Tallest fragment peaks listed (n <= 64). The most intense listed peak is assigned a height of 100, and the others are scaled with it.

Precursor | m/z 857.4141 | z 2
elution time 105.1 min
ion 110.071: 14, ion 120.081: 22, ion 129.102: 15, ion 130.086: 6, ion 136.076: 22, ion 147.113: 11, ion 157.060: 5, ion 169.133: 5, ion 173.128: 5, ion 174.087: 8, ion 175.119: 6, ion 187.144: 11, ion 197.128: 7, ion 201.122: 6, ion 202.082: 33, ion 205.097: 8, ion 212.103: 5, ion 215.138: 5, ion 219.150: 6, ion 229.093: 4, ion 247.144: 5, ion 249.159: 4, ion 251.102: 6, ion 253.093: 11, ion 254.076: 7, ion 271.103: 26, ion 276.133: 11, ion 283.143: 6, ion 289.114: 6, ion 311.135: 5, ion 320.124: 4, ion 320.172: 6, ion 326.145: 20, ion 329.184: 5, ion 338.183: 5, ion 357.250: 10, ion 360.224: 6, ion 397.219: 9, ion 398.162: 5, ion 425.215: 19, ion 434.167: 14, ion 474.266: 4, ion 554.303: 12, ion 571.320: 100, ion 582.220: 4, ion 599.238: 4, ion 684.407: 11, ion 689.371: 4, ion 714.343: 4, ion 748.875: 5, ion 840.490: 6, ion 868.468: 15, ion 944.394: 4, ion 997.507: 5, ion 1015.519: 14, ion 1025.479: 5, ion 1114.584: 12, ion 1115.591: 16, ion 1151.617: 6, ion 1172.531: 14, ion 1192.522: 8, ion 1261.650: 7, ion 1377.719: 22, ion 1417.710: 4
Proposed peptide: TLNNVFDEC(cam)YTPLK
Posterior probability: 90%
Formula: C76H116N18O25S | Theoretical neutral mass: 1712.8080 Da | Mass error: +3.3 ppm | Matched intensity: 23% | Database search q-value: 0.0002 | Source protein: A-kinase anchor protein 9 (Akap9, Q70FJ1) | Position in protein: 1168-1181 | Organism: Mus musculus | Residues whose order the peaks leave open: T1-L2, N4-V5, D7-T11, P12-L13
Annotation:
| m/z | ion |
|---|---|
| 120.08 | imm(F) |
| 129.10 | y1-H2O |
| 130.09 | y1-NH3 |
| 136.08 | imm(Y) |
| 147.11 | y1 |
| 187.14 | a2 |
| 197.13 | b2-H2O |
| 215.14 | b2 |
| 329.18 | b3 |
| 357.25 | y3 |
| 425.22 | b4-H2O |
| 689.37 | b6 |
| 1025.48 | y8 |
| 1172.53 | y9 |

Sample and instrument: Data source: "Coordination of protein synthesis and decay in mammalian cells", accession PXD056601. Sample from Mus musculus. Protease: trypsin. Instrument: Orbitrap Exploris 480; fragmentation: HCD.